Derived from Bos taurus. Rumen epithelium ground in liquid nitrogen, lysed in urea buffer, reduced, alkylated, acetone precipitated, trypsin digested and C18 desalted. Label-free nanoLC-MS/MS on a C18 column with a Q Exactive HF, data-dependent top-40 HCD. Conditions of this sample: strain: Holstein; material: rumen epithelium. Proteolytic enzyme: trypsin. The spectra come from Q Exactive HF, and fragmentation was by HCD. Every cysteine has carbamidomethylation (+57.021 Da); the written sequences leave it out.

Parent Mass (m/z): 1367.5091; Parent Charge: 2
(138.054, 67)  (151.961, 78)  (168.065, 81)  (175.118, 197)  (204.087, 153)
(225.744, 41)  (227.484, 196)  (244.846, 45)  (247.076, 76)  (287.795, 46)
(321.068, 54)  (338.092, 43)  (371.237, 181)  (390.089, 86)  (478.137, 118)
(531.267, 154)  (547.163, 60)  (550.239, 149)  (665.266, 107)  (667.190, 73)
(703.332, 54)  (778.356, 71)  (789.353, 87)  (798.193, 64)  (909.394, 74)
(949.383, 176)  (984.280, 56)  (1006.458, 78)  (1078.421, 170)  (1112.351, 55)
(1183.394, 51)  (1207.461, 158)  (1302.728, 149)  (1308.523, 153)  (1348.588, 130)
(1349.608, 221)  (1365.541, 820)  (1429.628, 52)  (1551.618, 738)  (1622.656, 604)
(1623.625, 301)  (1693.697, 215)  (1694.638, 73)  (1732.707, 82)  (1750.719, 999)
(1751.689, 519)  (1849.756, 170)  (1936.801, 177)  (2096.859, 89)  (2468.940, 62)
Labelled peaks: y15 at 1750.719 | y11 at 1365.541 | y12 at 1551.618 | y13 at 1622.656 | y14 at 1693.697 | y1 at 175.118 | y3 at 371.237 | y17 at 1936.801 | y7 at 949.383 | y8 at 1078.421 | y16 at 1849.756 | y9 at 1207.461 | y4 at 531.267 | y10 at 1308.523 | b4 at 478.137 | y18 at 2096.859 | y6 at 789.353 | y15-H2O at 1732.707 | b2 at 247.076 | b6 at 798.193 | b10 at 1112.351 | internal-CC at 321.068 | b11 at 1183.394
Possible identities:
1) MDACCCSVGAAWGTEECEECPVR, probability 99%
Chemical formula: C106H164N32O41S6
Intensity explained: 65%
Bonds covered: 18 of 22
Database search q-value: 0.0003
Order not fixed by the main ion series: M1-D2, A3-C4, P21-V22